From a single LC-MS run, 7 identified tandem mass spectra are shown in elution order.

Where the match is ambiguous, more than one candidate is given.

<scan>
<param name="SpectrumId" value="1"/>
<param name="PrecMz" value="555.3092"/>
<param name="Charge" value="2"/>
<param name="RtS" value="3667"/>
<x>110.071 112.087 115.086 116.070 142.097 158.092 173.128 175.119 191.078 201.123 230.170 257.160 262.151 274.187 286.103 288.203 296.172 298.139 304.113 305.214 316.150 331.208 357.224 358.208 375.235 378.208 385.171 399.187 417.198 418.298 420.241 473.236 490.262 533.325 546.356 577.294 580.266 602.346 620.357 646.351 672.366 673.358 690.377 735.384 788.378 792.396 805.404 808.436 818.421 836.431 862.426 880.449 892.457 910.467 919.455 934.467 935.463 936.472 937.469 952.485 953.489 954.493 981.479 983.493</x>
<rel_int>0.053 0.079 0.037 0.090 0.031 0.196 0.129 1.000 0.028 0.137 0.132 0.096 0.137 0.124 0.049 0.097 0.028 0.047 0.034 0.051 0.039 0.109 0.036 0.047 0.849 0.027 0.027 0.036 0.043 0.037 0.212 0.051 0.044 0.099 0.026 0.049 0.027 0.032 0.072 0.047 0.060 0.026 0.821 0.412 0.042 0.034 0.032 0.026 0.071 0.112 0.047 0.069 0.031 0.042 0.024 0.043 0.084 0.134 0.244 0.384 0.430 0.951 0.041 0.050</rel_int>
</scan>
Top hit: (tmtpro)-DLSDTVR (confidence 99%)
Modifications: a TMTpro tag on the N-terminus
Formula: C40[13C]7H81N11[15N]2O17
Share of listed intensity explained: 58%
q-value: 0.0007
Peak annotations:
175.12: y1
375.24: y3
690.38: y6
735.38: b4
420.24: b1
158.09: y1-NH3
201.12: int. LS
173.13: int. LS-CO
274.19: y2
836.43: b5
533.33: b2
257.16: y2-NH3
112.09: Imm-R-NH3
620.36: b3
818.42: b5-H2O
672.37: y6-H2O
305.21: whole tag
473.24: y4-NH3
286.10: int. SDT-H2O
577.29: y5
298.14: int. LSD-H2O
358.21: y3-NH3
490.26: y4
417.20: int. LSDT
316.15: int. LSD
357.22: y3-H2O
304.11: int. SDT
602.35: b3-H2O
808.44: a5

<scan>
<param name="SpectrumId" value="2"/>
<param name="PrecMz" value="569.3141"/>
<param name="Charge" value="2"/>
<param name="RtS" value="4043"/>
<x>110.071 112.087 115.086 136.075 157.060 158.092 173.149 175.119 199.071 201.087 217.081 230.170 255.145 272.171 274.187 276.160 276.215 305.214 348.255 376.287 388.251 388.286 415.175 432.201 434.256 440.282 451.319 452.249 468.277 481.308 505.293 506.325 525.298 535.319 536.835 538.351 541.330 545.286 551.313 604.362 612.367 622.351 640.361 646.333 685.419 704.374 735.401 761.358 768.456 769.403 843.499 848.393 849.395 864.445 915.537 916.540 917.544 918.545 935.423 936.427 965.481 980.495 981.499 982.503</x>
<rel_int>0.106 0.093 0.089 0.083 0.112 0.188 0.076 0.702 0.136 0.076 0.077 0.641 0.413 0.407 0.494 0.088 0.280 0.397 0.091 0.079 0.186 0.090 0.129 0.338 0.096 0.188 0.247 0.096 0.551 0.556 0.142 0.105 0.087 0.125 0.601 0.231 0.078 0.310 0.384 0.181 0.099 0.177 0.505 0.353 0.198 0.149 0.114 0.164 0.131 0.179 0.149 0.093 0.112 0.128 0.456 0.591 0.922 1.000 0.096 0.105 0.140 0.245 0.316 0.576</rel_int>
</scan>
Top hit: (tmtpro)-EAVMEVR (confidence 90%)
Modifications: a TMTpro tag on the N-terminus
Formula: C42[13C]7H85N11[15N]2O15S
Share of listed intensity explained: 16%
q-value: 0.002
Peak annotations:
175.12: y1
274.19: y2
305.21: whole tag
158.09: y1-NH3
604.36: b3
704.37: y6
505.29: b2
864.45: b5
735.40: b4
434.26: b1
112.09: Imm-R-NH3
Likely interfering peptide: (tmtpro)-YTAESSDTLC(cam)PR/3 at m/z 568.61, with y2 272.17, y3 432.20, y4 545.29, b3 640.36, y5 646.33, y6 761.36, b4 769.40, y7 848.39, y8 935.42

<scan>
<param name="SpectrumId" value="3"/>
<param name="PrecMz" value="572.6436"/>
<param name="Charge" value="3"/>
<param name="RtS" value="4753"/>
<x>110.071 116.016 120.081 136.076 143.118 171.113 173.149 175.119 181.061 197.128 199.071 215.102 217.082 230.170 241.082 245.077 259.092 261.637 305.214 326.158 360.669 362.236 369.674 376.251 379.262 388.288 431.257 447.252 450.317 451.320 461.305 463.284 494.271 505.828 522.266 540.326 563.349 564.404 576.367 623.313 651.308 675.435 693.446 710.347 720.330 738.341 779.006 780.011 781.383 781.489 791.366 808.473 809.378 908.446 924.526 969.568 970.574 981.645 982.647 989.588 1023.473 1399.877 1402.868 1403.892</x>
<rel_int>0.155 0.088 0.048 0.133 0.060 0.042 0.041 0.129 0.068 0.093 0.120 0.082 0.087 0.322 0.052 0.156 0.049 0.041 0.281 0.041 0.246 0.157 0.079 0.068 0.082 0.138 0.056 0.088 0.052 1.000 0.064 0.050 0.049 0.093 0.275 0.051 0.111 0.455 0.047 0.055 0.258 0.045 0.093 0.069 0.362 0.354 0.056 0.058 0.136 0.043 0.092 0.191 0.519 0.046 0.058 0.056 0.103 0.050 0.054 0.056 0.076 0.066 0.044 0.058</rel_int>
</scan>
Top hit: (tmtpro)-GC(cam)ESAVDELK(tmtpro) (confidence 99%)
Modifications: a TMTpro tag on the N-terminus, carbamidomethylation on C2 and a TMTpro tag on K10
Formula: C60[13C]14H124N14[15N]4O25S
Share of listed intensity explained: 61%
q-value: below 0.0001
Peak annotations:
451.32: y1
809.38: b5
564.40: y2
720.33: b4-H2O
738.34: b4
305.21: whole tag
522.27: b2
651.31: b3
808.47: y4
362.24: b1
245.08: int. DE
781.38: a5
199.07: int. ES-H2O
693.45: y3
791.37: b5-H2O
217.08: int. ES
215.10: int. VD
1023.47: b7
710.35: a4
143.12: int. AV-CO
623.31: a3
494.27: a2
908.45: b6
675.44: y3-H2O
171.11: int. AV

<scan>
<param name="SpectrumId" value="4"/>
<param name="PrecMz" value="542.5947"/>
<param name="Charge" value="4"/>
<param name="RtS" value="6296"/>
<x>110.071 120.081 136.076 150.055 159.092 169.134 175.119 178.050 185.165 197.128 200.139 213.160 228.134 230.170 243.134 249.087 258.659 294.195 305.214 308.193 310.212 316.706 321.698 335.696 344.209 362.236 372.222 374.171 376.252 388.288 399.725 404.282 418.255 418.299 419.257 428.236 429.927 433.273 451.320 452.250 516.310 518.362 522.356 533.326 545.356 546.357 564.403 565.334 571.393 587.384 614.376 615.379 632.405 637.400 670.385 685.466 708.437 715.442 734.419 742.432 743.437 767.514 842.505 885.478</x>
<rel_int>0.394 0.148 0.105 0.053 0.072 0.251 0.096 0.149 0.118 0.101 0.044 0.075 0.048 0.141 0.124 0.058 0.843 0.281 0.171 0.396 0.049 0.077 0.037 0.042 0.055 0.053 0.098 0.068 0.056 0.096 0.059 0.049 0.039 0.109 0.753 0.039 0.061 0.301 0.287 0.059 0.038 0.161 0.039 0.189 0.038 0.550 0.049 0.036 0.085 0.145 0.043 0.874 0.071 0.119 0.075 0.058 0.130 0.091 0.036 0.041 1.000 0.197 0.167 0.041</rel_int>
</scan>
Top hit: (tmtpro)-IDHQGK(tmtpro)LPVLLLGR (confidence 90%)
Modifications: a TMTpro tag on the N-terminus and a TMTpro tag on K6
Formula: C87[13C]14H173N23[15N]4O24
Share of listed intensity explained: 15%
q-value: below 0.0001
Peak annotations:
110.07: Imm-H
767.51: y7
533.33: b2
305.21: whole tag
418.30: b1
175.12: y1
571.39: y5
670.39: b3
429.93: b6^3+
399.73: b4^2+
685.47: y10^2+
335.70: b3^2+
428.24: b5^2+

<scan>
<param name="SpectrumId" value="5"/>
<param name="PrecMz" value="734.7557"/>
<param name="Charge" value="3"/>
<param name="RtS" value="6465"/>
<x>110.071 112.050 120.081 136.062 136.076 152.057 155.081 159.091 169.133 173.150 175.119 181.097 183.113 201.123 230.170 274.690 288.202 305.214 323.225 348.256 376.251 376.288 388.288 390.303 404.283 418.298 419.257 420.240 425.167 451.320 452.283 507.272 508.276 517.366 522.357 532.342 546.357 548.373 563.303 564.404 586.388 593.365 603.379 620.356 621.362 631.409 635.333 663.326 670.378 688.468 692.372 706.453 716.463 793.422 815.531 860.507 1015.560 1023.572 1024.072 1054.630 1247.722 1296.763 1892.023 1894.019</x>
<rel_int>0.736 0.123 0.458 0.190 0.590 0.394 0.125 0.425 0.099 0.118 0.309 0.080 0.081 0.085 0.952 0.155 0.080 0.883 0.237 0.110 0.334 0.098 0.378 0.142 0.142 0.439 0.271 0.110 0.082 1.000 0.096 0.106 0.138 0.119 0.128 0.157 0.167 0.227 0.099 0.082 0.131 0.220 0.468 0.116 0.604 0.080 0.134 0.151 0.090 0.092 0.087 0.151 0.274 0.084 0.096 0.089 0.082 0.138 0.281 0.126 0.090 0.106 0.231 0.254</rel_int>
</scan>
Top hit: (tmtpro)-NLC(cam)TLELFSVNRK(tmtpro) (confidence 99%)
Modifications: a TMTpro tag on the N-terminus, carbamidomethylation on C3 and a TMTpro tag on K13
Formula: C85[13C]14H166N22[15N]4O27S
Share of listed intensity explained: 22%
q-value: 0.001
Peak annotations:
451.32: y1
305.21: whole tag
120.08: Imm-F
419.26: b1
532.34: b2
1054.63: y6
1296.76: y8
692.37: b3
793.42: b4

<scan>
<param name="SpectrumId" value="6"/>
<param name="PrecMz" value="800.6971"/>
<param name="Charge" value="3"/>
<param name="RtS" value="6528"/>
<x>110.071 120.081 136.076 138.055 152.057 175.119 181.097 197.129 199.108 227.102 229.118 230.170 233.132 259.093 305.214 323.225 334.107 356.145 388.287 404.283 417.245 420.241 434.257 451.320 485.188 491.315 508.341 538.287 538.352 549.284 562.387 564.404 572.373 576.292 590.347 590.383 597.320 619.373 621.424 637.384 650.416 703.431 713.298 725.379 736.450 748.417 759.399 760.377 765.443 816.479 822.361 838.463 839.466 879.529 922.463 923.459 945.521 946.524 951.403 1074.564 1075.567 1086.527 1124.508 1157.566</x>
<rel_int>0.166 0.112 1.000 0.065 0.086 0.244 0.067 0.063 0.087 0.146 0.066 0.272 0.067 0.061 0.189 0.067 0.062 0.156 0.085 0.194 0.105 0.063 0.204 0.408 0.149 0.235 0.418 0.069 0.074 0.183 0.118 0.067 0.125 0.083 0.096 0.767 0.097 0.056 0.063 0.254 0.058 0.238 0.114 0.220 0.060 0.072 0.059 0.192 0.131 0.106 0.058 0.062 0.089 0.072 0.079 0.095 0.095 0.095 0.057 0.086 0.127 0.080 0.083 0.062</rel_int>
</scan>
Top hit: (tmtpro)-EDPNYYSYLEMDLQC(cam)R (confidence 99%)
Modifications: a TMTpro tag on the N-terminus and carbamidomethylation on C15
Formula: C98[13C]7H155N23[15N]2O35S2
Share of listed intensity explained: 24%
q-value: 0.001
Peak annotations:
136.08: Imm-Y
175.12: y1
434.26: b1
760.38: b4
305.21: whole tag
549.28: b2
576.29: y4
822.36: y6
951.40: y7
Likely interfering peptide: (tmtpro)-VSVPEEELDAM(ox)LQEGK(tmtpro)/3 at m/z 800.09, with y1 451.32, b2 491.32, y2 508.34, b3 590.38, y3 637.38, y4 765.44, b5 816.48, b6 945.52, b7 1074.56

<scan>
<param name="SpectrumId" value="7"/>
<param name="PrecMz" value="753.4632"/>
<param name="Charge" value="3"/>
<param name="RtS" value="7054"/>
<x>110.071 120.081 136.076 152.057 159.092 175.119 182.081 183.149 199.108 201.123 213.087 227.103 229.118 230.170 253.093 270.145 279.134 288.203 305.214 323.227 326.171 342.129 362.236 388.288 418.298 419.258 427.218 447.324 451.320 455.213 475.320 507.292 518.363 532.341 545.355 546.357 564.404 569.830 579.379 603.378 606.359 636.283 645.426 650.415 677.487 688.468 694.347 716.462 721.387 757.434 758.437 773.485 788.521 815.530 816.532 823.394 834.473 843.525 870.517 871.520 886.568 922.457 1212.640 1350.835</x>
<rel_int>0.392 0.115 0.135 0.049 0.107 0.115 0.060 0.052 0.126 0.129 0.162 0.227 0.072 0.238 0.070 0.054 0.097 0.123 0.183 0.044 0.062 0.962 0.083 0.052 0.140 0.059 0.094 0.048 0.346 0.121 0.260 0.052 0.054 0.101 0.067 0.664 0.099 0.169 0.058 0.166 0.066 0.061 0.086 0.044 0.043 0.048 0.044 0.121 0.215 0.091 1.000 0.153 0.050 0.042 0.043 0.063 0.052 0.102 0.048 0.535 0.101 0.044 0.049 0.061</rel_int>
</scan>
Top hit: (tmtpro)-NILQLHDLTTGALLK(tmtpro) (confidence 99%)
Modifications: a TMTpro tag on the N-terminus and a TMTpro tag on K15
Formula: C90[13C]14H178N22[15N]4O28
Share of listed intensity explained: 19%
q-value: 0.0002
Peak annotations:
110.07: Imm-H
451.32: y1
305.21: whole tag
569.83: b7^2+
773.49: b4
886.57: b5
532.34: b2
564.40: y2
645.43: b3
419.26: b1
788.52: y5-NH3
677.49: y3

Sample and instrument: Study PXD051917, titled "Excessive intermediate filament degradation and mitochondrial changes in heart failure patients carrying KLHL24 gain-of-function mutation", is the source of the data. The biological material was derived from Homo sapiens. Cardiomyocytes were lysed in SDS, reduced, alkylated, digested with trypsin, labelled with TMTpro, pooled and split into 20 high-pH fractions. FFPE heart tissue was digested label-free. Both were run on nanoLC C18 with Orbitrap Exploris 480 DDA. Protease used: trypsin. These are HCD spectra acquired on Orbitrap Exploris 480.